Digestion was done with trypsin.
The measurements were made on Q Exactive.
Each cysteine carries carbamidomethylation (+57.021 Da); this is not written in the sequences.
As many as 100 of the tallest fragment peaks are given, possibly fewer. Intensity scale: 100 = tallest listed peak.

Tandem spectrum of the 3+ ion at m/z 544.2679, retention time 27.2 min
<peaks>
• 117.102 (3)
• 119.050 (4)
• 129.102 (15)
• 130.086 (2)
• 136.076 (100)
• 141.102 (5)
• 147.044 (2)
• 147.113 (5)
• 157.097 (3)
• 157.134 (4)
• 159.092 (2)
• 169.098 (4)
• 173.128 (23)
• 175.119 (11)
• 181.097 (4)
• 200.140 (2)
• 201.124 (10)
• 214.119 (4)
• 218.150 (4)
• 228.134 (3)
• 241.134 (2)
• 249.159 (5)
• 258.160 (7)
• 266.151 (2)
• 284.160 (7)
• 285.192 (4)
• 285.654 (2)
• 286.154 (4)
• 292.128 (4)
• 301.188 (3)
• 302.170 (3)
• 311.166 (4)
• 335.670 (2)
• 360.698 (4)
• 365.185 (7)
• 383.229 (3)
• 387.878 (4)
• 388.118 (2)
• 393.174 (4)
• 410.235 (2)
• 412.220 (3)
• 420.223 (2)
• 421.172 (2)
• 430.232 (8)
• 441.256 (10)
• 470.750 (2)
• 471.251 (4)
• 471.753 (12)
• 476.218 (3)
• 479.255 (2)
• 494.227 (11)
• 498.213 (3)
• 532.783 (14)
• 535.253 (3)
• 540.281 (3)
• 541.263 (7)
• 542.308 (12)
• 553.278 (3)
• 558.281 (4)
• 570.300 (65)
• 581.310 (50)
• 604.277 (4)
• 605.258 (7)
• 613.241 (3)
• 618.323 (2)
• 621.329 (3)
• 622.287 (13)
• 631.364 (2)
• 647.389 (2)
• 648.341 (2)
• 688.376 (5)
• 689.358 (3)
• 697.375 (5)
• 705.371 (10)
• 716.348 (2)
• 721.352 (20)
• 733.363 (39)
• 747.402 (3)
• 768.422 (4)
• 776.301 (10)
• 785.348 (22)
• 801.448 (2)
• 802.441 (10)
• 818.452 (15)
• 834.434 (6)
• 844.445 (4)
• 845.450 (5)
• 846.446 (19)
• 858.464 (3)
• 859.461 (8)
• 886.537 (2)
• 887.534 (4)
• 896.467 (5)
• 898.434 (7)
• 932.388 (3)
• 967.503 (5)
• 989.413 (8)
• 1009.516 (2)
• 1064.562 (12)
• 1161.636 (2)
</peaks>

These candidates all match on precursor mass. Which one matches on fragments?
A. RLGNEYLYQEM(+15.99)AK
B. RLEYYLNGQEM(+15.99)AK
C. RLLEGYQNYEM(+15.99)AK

The answer is A. Series b and y, matched ions: 14 for A, 7 for B and 4 for C.

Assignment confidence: 99%
Annotation: imm(Y) = 136.08 | b5 = 570.30 | b6 = 733.36 | y6 = 785.35 | y6-CH4SO = 721.35 | b7 = 846.45 | y1-H2O = 129.10 | a7 = 818.45 | y5 = 622.29 | a5 = 542.31 | y4 = 494.23 | b4 = 441.26 | a6 = 705.37 | y2-NH3 = 201.12 | y4-CH4SO = 430.23 | y7 = 898.43 | y5-NH3 = 605.26 | y3 = 365.19 | y7-CH4SO = 834.43 | y1 = 147.11 | internal YQ = 292.13 | y5-H2O = 604.28 | y6++ = 393.17 | y2 = 218.15 | y3-CH4SO = 301.19 | y4-H2O = 476.22 | b5-NH3 = 553.28 | b5++ = 285.65 | internal YQE = 421.17 | y2-H2O = 200.14 | b8 = 1009.52 | y1-NH3 = 130.09